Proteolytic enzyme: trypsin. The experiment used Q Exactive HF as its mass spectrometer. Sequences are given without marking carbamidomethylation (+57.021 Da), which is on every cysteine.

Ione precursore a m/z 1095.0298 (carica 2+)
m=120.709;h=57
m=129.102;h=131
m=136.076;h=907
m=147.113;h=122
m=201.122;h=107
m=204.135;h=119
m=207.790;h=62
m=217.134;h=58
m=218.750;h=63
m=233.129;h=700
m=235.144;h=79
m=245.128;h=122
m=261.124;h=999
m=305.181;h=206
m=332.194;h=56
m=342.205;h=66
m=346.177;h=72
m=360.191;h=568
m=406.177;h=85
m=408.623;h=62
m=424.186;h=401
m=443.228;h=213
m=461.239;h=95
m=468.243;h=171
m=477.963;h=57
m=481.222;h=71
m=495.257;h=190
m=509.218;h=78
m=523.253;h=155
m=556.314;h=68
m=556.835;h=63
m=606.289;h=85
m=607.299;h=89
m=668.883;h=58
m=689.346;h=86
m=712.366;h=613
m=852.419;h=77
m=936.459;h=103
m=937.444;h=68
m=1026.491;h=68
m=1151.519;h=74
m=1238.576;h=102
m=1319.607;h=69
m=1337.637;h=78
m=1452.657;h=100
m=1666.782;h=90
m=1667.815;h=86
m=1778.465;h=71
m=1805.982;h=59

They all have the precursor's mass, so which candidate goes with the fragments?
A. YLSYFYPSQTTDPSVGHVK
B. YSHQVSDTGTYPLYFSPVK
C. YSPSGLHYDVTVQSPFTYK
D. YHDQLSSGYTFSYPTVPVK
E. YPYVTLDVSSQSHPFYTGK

Option E: YPYVTLDVSSQSHPFYTGK.

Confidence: high
Fragment assignments:
| m/z | ion |
|---|---|
| 261.124 | b2 |
| 136.076 | imm Y |
| 233.129 | a2 |
| 712.366 | y6 |
| 360.191 | internal PYV |
| 424.186 | b3 |
| 305.181 | y3 |
| 495.257 | a4 |
| 468.243 | y4 |
| 523.253 | b4 |
| 129.102 | y1-H2O |
| 245.128 | internal PF |
| 147.113 | y1 |
| 204.135 | y2 |
| 201.122 | internal VT |
| 936.459 | y8 |
| 1238.576 | y11 |
| 1452.657 | y13 |
| 461.239 | internal PYVT |
| 1666.782 | y15 |
| 689.346 | internal PYVTLD |
| 406.177 | b3-H2O |
| 606.289 | b5-H2O |
| 1337.637 | y12 |
| 852.419 | b7 |
| 217.134 | internal PF-CO |